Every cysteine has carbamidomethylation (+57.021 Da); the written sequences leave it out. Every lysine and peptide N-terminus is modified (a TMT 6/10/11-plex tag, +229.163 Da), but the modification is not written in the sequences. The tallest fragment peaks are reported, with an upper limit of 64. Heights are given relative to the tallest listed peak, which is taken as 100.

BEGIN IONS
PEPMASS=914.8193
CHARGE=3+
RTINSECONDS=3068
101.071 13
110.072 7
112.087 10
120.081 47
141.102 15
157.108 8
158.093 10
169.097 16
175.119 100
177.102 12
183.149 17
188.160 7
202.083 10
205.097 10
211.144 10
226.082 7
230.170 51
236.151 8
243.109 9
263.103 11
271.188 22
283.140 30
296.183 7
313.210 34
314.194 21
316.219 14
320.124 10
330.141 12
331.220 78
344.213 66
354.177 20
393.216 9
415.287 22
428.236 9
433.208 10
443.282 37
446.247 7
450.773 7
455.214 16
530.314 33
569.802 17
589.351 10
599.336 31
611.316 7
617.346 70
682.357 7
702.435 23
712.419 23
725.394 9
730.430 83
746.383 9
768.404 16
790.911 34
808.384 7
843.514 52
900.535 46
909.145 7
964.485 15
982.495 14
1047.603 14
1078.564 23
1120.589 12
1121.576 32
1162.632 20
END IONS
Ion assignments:
175.119,y1 +R
331.220,y2 +R
446.247,y3 +D
393.216,y6^2+ +PIE
569.802,y10^2+
790.911,y14^2+
344.213,b1 +N
443.282,b2 +V
530.314,b3 +S
617.346,b4 +S
730.430,b5 +I
843.514,b6 +L
900.535,b7 +G
1047.603,b8 +F
1162.632,b9 +D
157.108,y1-H2O
158.093,y1-NH3
313.210,y2-H2O
314.194,y2-NH3
428.236,y3-H2O
768.404,y6-NH3
1120.589,y10-H2O
1121.576,y10-NH3
599.336,b4-H2O
712.419,b5-H2O
316.219,a1
415.287,a2
589.351,a4
702.435,a5
909.145,precursor-NH3^3+
141.102,int. PA-CO
169.097,int. PA
177.102,int. GF-CO
183.149,int. LP-CO
202.083,int. SN
205.097,int. GF
211.144,int. LP
243.109,int. NQ
263.103,int. FD
283.140,int. PAN
320.124,int. GFD
330.141,int. SNQ
354.177,int. PANA
433.208,int. LGFD
455.214,int. PIED
611.316,int. PIEDR
101.071,imm(Q)
112.087,imm(R-NH3)
120.081,imm(F)
230.170,whole tag
Possible identities:
#1 NVSSILGFDSNQLPANAPIEDRR [very strong]
Molecular formula: C115[13C]4H193N34[15N]O39; Intensity explained: 90%; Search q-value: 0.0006; From protein: [Pyruvate dehydrogenase [acetyl-transferring]]-phosphatase 1, mitochondrial (Pdp1, Q3UV70); Order not shown by the fragments: S10-L13, P14-A17, P18-E20

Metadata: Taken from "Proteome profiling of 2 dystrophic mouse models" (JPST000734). Sampled organism(s): Mus musculus. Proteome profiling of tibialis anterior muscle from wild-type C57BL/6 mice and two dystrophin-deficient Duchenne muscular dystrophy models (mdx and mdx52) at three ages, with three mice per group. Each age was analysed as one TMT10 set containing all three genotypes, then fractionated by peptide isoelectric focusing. Conditions of this sample: strain: C57BL/6 background; material: tibialis anterior muscle; health: mixed: healthy and Duchenne muscular dystrophy models; time: 80 weeks of age; multiplexed genotypes: wild type, mdx, mdx52 (3 mice each); fraction: IEF fraction 46. The enzyme used for digestion was trypsin. Which instrument and fragmentation? Q Exactive and HCD.